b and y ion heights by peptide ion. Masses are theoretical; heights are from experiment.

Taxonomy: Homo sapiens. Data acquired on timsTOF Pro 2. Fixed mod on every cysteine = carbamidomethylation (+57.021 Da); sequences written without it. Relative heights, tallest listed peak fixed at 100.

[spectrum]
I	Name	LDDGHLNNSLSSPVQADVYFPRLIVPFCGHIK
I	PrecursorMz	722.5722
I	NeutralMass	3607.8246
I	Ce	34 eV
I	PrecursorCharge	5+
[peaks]
429.718 <58> (y7++); 454.277 <71> (y4); 583.775 <100> (b11++); 614.308 <65> (y5);
651.310 <73> (b6); 675.818 <53> (b13++); 765.353 <54> (b7); 792.448 <70> (y13++);
858.429 <51> (y7); 873.979 <71> (y14++); 879.396 <53> (b8); 923.513 <75> (y15++);
957.497 <58> (y8); 966.428 <48> (b9); 981.027 <30> (y16++); 1013.479 <33> (b19++);
1016.545 <81> (y17++); 1079.512 <29> (b10); 1080.575 <71> (y18++); 1166.544 <50> (b11);
1253.576 <74> (b12)

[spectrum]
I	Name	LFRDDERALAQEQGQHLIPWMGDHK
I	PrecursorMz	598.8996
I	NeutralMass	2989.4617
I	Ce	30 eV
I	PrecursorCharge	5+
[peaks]
284.172 <27> (y2); 324.161 <38> (b5++); 435.700 <61> (y7++); 456.220 <44> (y4);
532.288 <27> (b4); 548.784 <57> (y9++); 558.793 <56> (b9++); 587.261 <100> (y5);
594.312 <83> (b10++); 617.313 <72> (y10++); 647.315 <32> (b5); 658.341 <40> (b11++);
681.343 <33> (y11++); 709.854 <19> (y12++); 722.863 <50> (b12++); 773.340 <36> (y6);
815.403 <31> (b14++); 870.393 <34> (y7); 879.432 <63> (b15++); 947.961 <50> (b16++);
1004.503 <42> (b17++); 1061.045 <37> (b18++)

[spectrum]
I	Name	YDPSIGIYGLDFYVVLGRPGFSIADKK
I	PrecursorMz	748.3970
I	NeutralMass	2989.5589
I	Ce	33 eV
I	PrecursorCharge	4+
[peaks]
275.208 <58> (y2); 279.098 <57> (b2); 461.272 <82> (y4); 463.182 <60> (b4);
576.266 <59> (b5); 588.330 <94> (y11++); 633.288 <41> (b6); 644.872 <84> (y12++);
694.406 <74> (y13++); 743.941 <100> (y14++); 746.372 <69> (b7); 825.472 <64> (y15++);
899.007 <89> (y16++); 909.435 <19> (b8); 956.520 <81> (y17++); 966.457 <8> (b9);
1013.062 <51> (y18++); 1041.573 <36> (y19++); 1063.552 <26> (b19++); 1079.541 <88> (b10);
1123.104 <54> (y20++); 1179.646 <84> (y21++); 1194.568 <46> (b11); 1341.636 <49> (b12);
1504.699 <45> (b13)